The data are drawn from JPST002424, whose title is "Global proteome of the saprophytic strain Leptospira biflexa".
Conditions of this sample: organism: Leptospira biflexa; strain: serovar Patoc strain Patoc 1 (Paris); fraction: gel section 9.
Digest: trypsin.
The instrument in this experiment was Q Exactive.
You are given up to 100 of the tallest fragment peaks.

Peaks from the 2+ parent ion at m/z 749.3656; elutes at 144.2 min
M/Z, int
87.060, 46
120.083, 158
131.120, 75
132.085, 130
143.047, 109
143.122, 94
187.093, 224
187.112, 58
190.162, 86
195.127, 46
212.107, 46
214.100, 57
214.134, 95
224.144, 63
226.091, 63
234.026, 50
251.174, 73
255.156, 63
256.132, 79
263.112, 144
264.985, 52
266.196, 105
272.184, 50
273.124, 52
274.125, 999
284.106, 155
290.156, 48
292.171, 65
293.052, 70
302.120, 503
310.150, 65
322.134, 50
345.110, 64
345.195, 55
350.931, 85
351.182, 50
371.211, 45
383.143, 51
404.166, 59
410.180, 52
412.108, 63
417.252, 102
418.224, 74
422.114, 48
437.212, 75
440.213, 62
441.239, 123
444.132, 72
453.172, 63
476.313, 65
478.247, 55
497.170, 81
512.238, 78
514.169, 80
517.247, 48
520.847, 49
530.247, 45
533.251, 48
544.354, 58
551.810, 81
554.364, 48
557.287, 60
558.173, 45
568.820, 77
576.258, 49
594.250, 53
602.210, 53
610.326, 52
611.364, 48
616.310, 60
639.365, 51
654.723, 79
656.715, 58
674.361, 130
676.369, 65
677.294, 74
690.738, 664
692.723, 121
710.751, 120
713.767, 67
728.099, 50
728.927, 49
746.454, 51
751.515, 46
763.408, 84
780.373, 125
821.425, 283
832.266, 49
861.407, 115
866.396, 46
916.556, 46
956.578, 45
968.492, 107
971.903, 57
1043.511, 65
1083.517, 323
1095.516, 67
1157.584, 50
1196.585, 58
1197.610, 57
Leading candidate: DWIDFFQELER
How sure: firm, 99%
Mods: none
Elemental formula: C70H96N16O21
Bonds covered: 6 of 10
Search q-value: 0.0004
Stretches of unproven order: D1-W2, Q7-E8, L9-R11
Fragment annotation: 120.083 (imm(F)), 274.125 (a_2), 284.106 (b_2-H2O), 302.120 (b_2), 410.180 (int(DFF)), 417.252 (y_3), 512.238 (b_4-H2O), 530.247 (b_4), 533.251 (y_8-H2O^2), 674.361 (y_5), 677.294 (b_5), 821.425 (y_6), 968.492 (y_7), 1083.517 (y_8), 1196.585 (y_9)